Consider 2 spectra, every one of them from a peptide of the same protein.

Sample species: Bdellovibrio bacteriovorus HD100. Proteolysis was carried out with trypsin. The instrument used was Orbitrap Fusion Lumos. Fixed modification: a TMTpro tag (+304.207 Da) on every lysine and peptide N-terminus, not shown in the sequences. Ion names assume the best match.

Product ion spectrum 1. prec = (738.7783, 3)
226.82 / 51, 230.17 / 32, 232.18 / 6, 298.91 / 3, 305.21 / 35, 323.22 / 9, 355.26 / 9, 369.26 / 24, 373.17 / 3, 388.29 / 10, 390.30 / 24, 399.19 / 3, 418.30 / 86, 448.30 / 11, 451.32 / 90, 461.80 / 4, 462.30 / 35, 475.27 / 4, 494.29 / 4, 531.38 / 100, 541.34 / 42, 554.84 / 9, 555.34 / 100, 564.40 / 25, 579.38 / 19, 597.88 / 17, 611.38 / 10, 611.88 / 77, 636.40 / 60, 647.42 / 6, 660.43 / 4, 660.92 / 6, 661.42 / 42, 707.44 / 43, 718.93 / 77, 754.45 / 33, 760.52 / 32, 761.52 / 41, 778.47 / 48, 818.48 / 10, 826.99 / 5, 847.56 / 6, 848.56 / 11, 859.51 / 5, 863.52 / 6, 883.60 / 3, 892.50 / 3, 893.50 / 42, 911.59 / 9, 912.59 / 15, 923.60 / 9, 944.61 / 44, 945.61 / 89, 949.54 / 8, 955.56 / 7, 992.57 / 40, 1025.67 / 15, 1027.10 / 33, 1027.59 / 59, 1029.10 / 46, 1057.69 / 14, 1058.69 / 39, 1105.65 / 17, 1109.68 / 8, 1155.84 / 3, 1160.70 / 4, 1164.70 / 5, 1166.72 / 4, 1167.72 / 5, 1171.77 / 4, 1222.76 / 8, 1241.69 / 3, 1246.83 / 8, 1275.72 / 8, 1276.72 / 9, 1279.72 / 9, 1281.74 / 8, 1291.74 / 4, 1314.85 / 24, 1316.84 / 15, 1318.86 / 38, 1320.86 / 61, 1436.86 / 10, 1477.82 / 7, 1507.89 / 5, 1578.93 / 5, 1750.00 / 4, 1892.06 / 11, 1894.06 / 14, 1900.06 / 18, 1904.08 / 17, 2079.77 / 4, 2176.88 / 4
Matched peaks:
* 451.32 = y1
* 579.38 = y2
* 636.40 = y3
* 707.44 = y4
* 778.47 = y5
* 893.50 = y6
* 992.57 = y7
* 1105.65 = y8
* 1291.74 = y9
* 1477.82 = y10
* 369.26 = b1++
* 923.60 = b2
* 462.30 = b2++
* 1109.68 = b3
* 555.34 = b3++
* 1222.76 = b4
* 611.88 = b4++
* 661.42 = b5++
* 1436.86 = b6
* 718.93 = b6++
* 1507.89 = b7
* 754.45 = b7++
* 1578.93 = b8
* 818.48 = b9++
* 305.21 = whole tag
Match: KWWIVDAAGQK
Confidence: 0.99
Other candidates: none

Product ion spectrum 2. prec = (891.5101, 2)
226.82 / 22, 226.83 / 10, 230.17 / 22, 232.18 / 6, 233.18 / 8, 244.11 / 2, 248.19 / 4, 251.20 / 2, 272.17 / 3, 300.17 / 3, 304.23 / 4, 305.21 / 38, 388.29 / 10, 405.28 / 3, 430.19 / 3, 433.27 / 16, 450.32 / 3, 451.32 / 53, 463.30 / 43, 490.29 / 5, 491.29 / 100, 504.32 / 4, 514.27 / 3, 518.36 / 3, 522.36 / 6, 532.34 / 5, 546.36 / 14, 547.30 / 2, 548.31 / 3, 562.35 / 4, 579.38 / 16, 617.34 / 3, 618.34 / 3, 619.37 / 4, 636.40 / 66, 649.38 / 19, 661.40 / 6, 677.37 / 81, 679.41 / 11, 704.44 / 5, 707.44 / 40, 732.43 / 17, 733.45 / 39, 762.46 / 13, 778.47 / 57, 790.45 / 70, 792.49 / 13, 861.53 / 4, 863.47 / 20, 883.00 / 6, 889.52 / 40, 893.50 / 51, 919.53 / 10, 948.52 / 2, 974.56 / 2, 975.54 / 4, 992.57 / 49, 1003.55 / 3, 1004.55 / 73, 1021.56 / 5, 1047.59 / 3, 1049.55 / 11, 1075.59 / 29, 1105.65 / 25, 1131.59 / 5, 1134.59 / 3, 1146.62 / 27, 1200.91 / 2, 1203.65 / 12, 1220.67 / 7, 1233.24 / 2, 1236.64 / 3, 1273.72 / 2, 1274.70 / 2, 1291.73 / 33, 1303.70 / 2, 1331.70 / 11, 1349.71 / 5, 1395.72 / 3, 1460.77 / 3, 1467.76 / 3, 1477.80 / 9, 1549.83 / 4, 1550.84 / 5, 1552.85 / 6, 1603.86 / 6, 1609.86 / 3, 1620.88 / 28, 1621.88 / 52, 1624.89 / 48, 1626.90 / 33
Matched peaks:
* 451.32 = y1
* 579.38 = y2
* 636.40 = y3
* 707.44 = y4
* 778.47 = y5
* 893.50 = y6
* 992.57 = y7
* 1105.65 = y8
* 1291.73 = y9
* 491.29 = b1
* 677.37 = b2
* 790.45 = b3
* 889.52 = b4
* 1004.55 = b5
* 1075.59 = b6
* 1146.62 = b7
* 1203.65 = b8
* 1331.70 = b9
* 562.35 = y2-NH3
* 619.37 = y3-NH3
* 974.56 = y7-H2O
* 975.54 = y7-NH3
* 1273.72 = y9-H2O
* 1274.70 = y9-NH3
* 463.30 = a1
* 649.38 = a2
* 762.46 = a3
* 861.53 = a4
* 1047.59 = a6
* 883.00 = precursor-NH3++
* 272.17 = WI-CO internal
* 300.17 = WI internal
* 514.27 = WIVD internal
* 305.21 = whole tag
Match: WWIVDAAGQK
Confidence: 0.99
Other candidates: none

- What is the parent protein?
  Large ribosomal subunit protein uL13 (rplM, Q6MQH5).

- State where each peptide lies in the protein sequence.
  KWWIVDAAGQK (14-24), WWIVDAAGQK (15-24).

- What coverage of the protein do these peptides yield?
  Of the 146 residues in the protein, the peptides cover 11, or 8%.